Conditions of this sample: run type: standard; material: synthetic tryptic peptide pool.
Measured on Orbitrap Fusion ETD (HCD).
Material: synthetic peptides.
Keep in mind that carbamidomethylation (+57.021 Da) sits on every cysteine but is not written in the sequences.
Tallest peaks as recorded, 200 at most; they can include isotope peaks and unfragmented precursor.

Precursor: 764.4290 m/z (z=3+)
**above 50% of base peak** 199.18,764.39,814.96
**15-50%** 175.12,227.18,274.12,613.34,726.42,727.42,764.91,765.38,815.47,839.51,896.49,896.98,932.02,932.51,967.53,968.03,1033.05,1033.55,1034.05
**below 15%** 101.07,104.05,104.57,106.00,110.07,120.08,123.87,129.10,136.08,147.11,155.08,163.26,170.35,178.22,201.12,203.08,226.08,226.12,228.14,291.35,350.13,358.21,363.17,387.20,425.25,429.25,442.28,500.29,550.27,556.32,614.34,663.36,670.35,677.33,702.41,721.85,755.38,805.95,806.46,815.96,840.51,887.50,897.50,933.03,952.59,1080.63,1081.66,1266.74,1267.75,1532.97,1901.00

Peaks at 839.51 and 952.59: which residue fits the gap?
Here the gap is 113.08, a match for leucine or isoleucine (L/I) with its residue mass of 113.08.

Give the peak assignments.
175.12 (y1 +R); 442.28 (y4 +PGL); 556.32 (y5 +N); 613.34 (y6 +G); 726.42 (y7 +L); 839.51 (y8 +I); 952.59 (y9 +L); 1266.74 (y12 +SVQ); 702.41 (y13 2+ +H); 814.96 (y16 2+ +PAG); 896.49 (y17 2+ +Y); 932.02 (y18 2+ +A); 967.53 (y19 2+ +A); 1033.05 (y20 2+ +M); 227.18 (b2 +II); 358.21 (b3 +M); 429.25 (b4 +A); 500.29 (b5 +A); 663.36 (b6 +Y); 670.35 (b13 2+); 425.25 (y4-NH3); 805.95 (y16-H2O 2+); 887.50 (y17-H2O 2+); 199.18 (a2); 155.08 (PG internal); 203.08 (MA internal); 226.12 (PAG internal); 228.14 (VQ internal); 274.12 (MAA internal); 363.17 (PAGH internal); 387.20 (IMAA internal); 101.07 (immonium Q); 104.05 (immonium M); 110.07 (immonium H); 136.08 (immonium Y); 614.34 (y6 M+1); 727.42 (y7 M+1); 806.46 (y16-H2O 2+ M+1); 815.47 (y16 2+ M+1); 815.96 (y16 2+ M+2); 840.51 (y8 M+1); 896.98 (y17 2+ M+1); 897.50 (y17 2+ M+2); 932.51 (y18 2+ M+1); 968.03 (y19 2+ M+1); 1033.55 (y20 2+ M+1); 1034.05 (y20 2+ M+2); 1267.75 (y12 M+1)

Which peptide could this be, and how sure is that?
IIMAAYPAGHSVQLILGNPGLR
Reliability: 99%

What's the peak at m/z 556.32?
mz=556.32; ion=y5; description=the last 5 residues (NPGLR), charge 1+

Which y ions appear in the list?
y1, y4, y5, y6, y7, y8, y9, y12, y13, y16, y17, y18, y19 and y20.